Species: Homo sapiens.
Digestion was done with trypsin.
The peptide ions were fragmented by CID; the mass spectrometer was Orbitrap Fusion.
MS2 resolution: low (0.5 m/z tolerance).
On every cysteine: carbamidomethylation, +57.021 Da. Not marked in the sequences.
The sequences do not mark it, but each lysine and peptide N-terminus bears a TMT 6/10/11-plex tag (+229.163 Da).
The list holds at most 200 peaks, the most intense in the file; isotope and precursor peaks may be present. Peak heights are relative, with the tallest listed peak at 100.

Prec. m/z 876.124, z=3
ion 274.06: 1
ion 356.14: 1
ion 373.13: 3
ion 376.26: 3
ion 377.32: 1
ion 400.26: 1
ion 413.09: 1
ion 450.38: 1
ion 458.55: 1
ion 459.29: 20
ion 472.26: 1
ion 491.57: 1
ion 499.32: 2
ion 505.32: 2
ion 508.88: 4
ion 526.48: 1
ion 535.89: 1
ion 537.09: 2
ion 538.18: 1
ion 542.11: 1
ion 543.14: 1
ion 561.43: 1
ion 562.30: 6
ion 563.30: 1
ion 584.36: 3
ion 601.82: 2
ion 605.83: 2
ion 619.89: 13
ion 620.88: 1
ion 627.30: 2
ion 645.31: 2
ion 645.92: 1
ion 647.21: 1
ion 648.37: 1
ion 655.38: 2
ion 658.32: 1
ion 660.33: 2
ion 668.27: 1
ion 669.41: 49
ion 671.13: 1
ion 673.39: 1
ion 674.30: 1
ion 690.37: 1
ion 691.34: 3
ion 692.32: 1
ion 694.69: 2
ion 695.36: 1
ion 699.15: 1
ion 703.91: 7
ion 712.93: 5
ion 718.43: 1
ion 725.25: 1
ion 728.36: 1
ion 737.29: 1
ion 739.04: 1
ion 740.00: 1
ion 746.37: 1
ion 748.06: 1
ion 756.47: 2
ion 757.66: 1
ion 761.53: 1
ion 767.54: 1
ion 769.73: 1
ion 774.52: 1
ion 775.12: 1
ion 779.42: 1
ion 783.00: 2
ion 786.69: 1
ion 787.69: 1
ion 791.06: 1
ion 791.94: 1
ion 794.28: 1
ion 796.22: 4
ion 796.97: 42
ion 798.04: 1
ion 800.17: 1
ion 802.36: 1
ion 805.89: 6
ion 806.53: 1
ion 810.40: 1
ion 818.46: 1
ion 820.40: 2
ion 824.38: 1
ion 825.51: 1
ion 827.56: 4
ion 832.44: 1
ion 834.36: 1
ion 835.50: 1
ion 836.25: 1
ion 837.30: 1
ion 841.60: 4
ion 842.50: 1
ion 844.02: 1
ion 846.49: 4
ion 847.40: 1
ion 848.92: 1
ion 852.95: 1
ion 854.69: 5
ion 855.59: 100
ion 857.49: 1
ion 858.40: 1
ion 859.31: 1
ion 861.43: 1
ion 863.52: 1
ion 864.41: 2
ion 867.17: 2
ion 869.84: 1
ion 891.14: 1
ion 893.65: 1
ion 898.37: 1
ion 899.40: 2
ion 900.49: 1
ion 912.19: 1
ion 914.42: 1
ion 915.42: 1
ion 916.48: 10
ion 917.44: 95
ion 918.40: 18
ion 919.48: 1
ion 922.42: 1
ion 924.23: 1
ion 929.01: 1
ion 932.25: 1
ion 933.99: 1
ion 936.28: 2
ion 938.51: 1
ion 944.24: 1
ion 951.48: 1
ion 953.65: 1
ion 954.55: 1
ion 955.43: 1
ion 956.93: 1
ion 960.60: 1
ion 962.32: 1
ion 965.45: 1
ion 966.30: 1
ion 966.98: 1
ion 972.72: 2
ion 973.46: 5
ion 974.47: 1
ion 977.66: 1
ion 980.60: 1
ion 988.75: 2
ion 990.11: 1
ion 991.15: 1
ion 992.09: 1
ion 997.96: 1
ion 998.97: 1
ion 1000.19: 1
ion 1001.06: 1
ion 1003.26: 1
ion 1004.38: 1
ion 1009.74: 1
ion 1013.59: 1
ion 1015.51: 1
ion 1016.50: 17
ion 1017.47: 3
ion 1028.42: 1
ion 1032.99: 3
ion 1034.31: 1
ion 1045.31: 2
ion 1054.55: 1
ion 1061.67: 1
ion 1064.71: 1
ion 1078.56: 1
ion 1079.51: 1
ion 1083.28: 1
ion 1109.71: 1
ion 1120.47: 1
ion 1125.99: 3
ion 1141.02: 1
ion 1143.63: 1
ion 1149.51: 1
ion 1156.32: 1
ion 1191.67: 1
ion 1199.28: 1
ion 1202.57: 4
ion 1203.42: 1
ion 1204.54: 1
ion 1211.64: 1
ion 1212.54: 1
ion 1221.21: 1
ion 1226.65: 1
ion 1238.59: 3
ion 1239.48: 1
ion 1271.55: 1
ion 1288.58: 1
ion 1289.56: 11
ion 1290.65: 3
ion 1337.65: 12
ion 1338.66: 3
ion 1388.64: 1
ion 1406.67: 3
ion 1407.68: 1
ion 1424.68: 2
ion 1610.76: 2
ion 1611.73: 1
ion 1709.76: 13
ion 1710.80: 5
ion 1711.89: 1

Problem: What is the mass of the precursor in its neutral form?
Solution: A neutral mass of 2625.350 Da follows from (m/z − 1.00728) × 3.

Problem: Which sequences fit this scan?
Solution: VAVQECGPPAVSWVPEEGEK
Confidence: 0.99

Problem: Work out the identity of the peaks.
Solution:
| m/z | ion |
|---|---|
| 376.26 | y1 |
| 562.30 | y3 |
| 691.34 | y4 |
| 917.44 | y6 |
| 459.29 | y6++ |
| 1016.50 | y7 |
| 508.88 | y7++ |
| 1202.57 | y8 |
| 601.82 | y8++ |
| 1289.56 | y9 |
| 827.56 | y13++ |
| 627.30 | b4 |
| 916.48 | b6 |
| 973.46 | b7 |
| 1238.59 | b10 |
| 619.89 | b10++ |
| 1337.65 | b11 |
| 669.41 | b11++ |
| 1424.68 | b12 |
| 712.93 | b12++ |
| 1610.76 | b13 |
| 805.89 | b13++ |
| 1709.76 | b14 |
| 855.59 | b14++ |
| 1032.99 | b17++ |
| 1125.99 | b19++ |
| 1406.67 | b12-H2O |
| 703.91 | b12-H2O++ |
| 796.97 | b13-H2O++ |
| 846.49 | b14-H2O++ |
| 377.32 | y1 isotope |
| 563.30 | y3 isotope |
| 692.32 | y4 isotope |
| 918.40 | y6 isotope |
| 974.47 | b7 isotope |
| 1017.47 | y7 isotope |
| 1203.42 | y8 isotope |
| 1239.48 | b10 isotope |
| 1290.65 | y9 isotope |
| 1338.66 | b11 isotope |
| 1407.68 | b12-H2O isotope |
| 1611.73 | b13 isotope |

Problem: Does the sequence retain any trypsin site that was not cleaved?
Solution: No site was missed.

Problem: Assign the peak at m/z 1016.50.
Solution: The ion observed at m/z 1016.50 is y7. It represents the last 7 residues (VPEEGEK), charge 1+.

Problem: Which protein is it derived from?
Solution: Sodium- and chloride-dependent betaine transporter (SLC6A12, P48065), residues 5 to 24.